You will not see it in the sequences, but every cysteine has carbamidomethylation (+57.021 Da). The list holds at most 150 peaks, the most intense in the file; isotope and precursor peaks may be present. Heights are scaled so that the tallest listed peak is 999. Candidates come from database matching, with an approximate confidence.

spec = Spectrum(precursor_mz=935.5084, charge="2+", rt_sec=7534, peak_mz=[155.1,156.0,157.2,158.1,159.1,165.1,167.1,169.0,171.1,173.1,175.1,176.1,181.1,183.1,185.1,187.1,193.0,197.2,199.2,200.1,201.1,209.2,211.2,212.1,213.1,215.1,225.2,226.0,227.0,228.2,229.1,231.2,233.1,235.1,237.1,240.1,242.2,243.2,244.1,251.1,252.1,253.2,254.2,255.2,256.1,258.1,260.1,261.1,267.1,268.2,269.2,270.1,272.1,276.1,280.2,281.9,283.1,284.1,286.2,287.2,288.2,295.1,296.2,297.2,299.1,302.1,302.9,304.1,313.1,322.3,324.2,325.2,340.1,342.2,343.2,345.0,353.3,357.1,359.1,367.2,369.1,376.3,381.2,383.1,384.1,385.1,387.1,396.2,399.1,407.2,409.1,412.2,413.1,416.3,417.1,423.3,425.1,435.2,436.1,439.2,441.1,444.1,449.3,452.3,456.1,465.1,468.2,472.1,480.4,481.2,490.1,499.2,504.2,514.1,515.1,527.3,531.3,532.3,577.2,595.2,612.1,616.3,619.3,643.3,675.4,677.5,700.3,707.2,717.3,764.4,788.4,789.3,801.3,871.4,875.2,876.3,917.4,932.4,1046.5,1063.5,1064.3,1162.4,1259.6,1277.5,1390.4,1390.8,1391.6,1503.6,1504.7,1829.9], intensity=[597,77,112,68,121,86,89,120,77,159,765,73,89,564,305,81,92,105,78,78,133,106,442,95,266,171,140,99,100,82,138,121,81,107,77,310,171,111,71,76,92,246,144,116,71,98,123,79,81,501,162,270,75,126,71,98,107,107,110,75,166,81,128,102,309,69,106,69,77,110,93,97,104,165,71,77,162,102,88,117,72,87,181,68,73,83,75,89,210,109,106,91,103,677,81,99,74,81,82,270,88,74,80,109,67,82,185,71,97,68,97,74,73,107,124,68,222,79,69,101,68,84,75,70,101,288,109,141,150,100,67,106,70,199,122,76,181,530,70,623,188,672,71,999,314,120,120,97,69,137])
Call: LVGPLIDVMGSAGEDLKR
P(correct): 99%
Elemental formula: C81H140N22O26S
Calculated mass: 1869.0030 Da
Mass error: -0.4 ppm
Intensity explained: 32%
Backbone bonds with an ion: 14 of 17
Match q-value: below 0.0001
Residues whose order the peaks leave open: L1-V2, G13-E14, L16-K17
Explained peaks: y12 (1277.5), y1 (175.1), y3 (416.3), y11 (1162.4), y10 (1063.5), y9 (932.4), a2 (185.1), b3 (270.1), b2 (213.1), y4 (531.3), y10+i (1064.3), y6 (717.3), y8 (875.2), y13 (1390.8), y13+i (1391.6), b4 (367.2), y6-NH3 (700.3), a5 (452.3), b5 (480.4), y14 (1503.6), b3-H2O (252.1), y3+i (417.1), y8+i (876.3), y12-H2O (1259.6), y10-NH3 (1046.5), y5-NH3 (643.3), y14+i (1504.7), y7 (788.4)

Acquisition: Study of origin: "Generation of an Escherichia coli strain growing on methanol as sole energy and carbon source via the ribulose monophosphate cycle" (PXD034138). Source organism: Escherichia coli. Proteins were cut into peptides with trypsin. Acquisition was done on Orbitrap Fusion Lumos. Fragment m/z values are accurate only to about 0.5.